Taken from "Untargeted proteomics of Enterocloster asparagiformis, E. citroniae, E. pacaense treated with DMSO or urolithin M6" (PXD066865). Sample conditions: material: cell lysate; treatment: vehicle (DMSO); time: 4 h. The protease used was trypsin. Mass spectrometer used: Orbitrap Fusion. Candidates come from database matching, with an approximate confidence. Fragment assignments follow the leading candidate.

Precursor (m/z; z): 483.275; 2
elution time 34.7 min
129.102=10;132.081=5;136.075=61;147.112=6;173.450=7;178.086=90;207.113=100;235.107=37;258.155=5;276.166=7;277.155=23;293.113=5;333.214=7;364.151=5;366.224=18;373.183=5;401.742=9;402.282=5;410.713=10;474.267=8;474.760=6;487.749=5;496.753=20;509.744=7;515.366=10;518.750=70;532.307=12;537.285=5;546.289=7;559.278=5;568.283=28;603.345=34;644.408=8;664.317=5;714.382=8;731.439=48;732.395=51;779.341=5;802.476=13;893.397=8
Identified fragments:
207.113  a2
136.075  immonium Y
731.439  y6
235.107  b2
366.224  y6 2+
802.476  y7
515.366  y4
129.102  y1-H2O
401.742  y7 2+
644.408  y5
474.267  precursor-H2O 2+
474.760  precursor-NH3 2+
147.112  y1
402.282  y3
Sequences that fit:
  YASEIVRK 0.99
Molecular formula: C43H72N12O13
Explained intensity: 44%
Bonds covered: 6 of 7
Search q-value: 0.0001
Protein's organism: Enterocloster citroniae
Probable co-eluting peptide: AYEAAQSVK (2+, m/z 483.75): y3 333.214, b3 364.151, y5 532.307, y6 603.345